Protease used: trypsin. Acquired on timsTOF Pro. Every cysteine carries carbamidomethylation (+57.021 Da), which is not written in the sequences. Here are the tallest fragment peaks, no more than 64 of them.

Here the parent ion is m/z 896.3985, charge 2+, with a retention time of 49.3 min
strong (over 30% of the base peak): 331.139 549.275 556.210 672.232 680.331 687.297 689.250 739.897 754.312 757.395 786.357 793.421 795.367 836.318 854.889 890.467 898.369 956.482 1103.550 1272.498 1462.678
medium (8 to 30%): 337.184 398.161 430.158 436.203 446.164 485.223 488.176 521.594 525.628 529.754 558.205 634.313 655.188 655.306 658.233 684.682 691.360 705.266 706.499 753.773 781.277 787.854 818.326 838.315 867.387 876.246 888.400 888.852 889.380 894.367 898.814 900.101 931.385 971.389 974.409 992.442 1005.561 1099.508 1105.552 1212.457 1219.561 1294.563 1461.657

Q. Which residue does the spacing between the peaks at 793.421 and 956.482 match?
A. The peaks are 163.061 apart, matching tyrosine (Y) with residue mass 163.063.

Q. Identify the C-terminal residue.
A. K = lysine.

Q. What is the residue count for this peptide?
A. 14 residues in total.

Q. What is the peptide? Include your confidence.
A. MAQDQDFYLCPIYK (confident, 99%)

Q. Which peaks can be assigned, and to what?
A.
| m/z | ion |
|---|---|
| 331.139 | b3 |
| 446.164 | b4 |
| 556.210 | b5-H2O |
| 680.331 | y5 |
| 689.250 | b6 |
| 786.357 | y12-H2O^2+ |
| 793.421 | y6 |
| 795.367 | y12^2+ |
| 836.318 | b7 |
| 956.482 | y7 |
| 1103.550 | y8 |
| 1272.498 | b10 |
| 1461.657 | y11 |